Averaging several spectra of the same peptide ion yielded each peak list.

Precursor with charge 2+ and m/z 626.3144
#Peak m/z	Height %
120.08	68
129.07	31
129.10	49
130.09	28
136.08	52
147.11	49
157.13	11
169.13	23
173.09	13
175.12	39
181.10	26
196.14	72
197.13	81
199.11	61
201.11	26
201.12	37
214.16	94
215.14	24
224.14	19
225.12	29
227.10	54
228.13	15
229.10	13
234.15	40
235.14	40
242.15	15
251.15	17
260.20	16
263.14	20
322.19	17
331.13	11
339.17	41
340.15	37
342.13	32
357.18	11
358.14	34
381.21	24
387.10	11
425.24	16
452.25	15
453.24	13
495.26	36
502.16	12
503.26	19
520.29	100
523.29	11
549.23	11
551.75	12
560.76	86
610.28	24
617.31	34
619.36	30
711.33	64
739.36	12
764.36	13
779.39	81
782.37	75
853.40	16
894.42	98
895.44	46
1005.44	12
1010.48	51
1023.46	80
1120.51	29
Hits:
* QIDLATDNFSK | very high, 99%
Calculated monoisotopic mass: 1250.6143 Da
Cleavages seen: 9 of 10
Residues the ladder does not order: Q1-I2
Interpreted peaks:
147.11	y1 +K
234.15	y2 +S
381.21	y3 +F
495.26	y4 +N
610.28	y5 +D
711.33	y6 +T
782.37	y7 +A
1010.48	y9 +DL
242.15	b2 +QI
357.18	b3 +D
129.10	y1-18
130.09	y1-17
764.36	y7-18
224.14	b2-18
225.12	b2-17
339.17	b3-18
340.15	b3-17
452.25	b4-18
453.24	b4-17
523.29	b5-18
739.36	b7-18
853.40	b8-18
214.16	a2
617.31	precursor-18^2
331.13	internal TDN
120.08	imm. F

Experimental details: The analysed material came from Escherichia coli. Tandem mass spectra were obtained by HCD.